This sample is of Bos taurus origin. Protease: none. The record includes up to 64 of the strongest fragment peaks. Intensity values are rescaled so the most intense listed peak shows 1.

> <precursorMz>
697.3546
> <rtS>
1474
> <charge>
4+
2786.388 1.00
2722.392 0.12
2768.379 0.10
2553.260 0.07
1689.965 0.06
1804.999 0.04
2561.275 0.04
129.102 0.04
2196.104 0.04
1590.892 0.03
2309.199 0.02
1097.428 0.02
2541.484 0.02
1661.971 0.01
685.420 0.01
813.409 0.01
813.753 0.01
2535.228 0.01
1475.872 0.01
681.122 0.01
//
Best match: PQPRSKKKTKAPQDVDM(ox)EDLEDKS (confidence 90%)
PTMs: oxidation on M17
Molecular formula: C116H196N34O43S
Theoretical neutral mass: 2785.3916 Da
Precursor mass error: -0.8 ppm
Share of listed intensity explained: 82%
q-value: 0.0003
Precursor neutral mass: 2785.389 Da
Peak annotations: p+ (2786.388), b22+ (2553.260), b15+ (1689.965), b16+ (1804.999), y22+ (2561.275), b19+ (2196.104), b14+ (1590.892), b20+ (2309.199), y9+ (1097.428), a15+ (1661.971), b21+++ (813.409), b22-H2O+ (2535.228), b13+ (1475.872)